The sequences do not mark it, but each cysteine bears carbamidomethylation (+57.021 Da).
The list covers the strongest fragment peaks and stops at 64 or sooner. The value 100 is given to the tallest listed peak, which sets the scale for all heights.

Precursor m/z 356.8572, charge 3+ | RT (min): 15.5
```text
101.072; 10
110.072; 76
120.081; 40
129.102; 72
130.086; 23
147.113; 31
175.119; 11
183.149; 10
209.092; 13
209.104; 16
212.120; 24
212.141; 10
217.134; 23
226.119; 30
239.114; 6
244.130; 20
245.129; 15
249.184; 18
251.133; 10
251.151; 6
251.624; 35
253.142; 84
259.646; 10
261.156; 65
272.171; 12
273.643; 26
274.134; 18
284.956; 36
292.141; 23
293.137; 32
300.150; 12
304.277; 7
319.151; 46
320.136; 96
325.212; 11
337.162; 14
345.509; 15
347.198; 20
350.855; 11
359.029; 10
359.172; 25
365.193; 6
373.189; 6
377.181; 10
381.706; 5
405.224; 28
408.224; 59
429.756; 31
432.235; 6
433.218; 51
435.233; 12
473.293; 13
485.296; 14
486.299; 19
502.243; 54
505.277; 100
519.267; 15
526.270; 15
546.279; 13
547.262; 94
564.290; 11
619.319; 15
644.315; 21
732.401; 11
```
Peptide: QAHLNPFNK, 99%
Modified residues: none
Formula: C48H73N15O13
Theoretical neutral mass: 1067.5512 Da
Precursor error: -1.4 ppm
Matched intensity: 66%
Source protein: Differentially expressed in FDCP 8 homolog (DEF8, Q6ZN54)
Residues: 73-81
Species: Homo sapiens
Measured neutral mass: 1067.550 Da
Order not fixed by the main ion series: Q1-A2
What each peak is:
```text
101.072; 10 = a1
110.072; 76 = immonium H
120.081; 40 = immonium F
129.102; 72 = y1-H2O
130.086; 23 = y1-NH3
147.113; 31 = y1
175.119; 11 = ?
183.149; 10 = ?
209.092; 13 = ?
209.104; 16 = internal AH
212.120; 24 = ?
212.141; 10 = ?
217.134; 23 = internal PF-CO
226.119; 30 = ?
239.114; 6 = ?
244.130; 20 = y2-NH3
245.129; 15 = internal PF
249.184; 18 = ?
251.133; 10 = ?
251.151; 6 = internal HL
251.624; 35 = ?
253.142; 84 = y4²⁺
259.646; 10 = ?
261.156; 65 = y2
272.171; 12 = ?
273.643; 26 = b5-H2O²⁺
274.134; 18 = b5-NH3²⁺
284.956; 36 = ?
292.141; 23 = ?
293.137; 32 = ?
300.150; 12 = ?
304.277; 7 = ?
319.151; 46 = b3-H2O
320.136; 96 = b3-NH3
325.212; 11 = ?
337.162; 14 = b3
345.509; 15 = ?
347.198; 20 = ?
350.855; 11 = parent-H2O³⁺
359.029; 10 = ?
359.172; 25 = internal NPF
365.193; 6 = internal HLN
373.189; 6 = ?
377.181; 10 = ?
381.706; 5 = ?
405.224; 28 = ?
408.224; 59 = y3
429.756; 31 = ?
432.235; 6 = b4-H2O
433.218; 51 = b4-NH3
435.233; 12 = y7²⁺
473.293; 13 = ?
485.296; 14 = ?
486.299; 19 = ?
502.243; 54 = ?
505.277; 100 = y4
519.267; 15 = ?
526.270; 15 = ?
546.279; 13 = b5-H2O
547.262; 94 = b5-NH3
564.290; 11 = b5
619.319; 15 = y5
644.315; 21 = b6-NH3
732.401; 11 = y6
```

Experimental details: Derived from Homo sapiens. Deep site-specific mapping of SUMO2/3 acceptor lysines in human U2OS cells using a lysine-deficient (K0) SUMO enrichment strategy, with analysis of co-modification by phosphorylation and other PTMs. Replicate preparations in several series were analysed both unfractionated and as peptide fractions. Sample details: strain: U2OS; material: cells; method: Q Exactive HF; fraction: F5. The peptides result from digestion with trypsin. Fragmentation = HCD.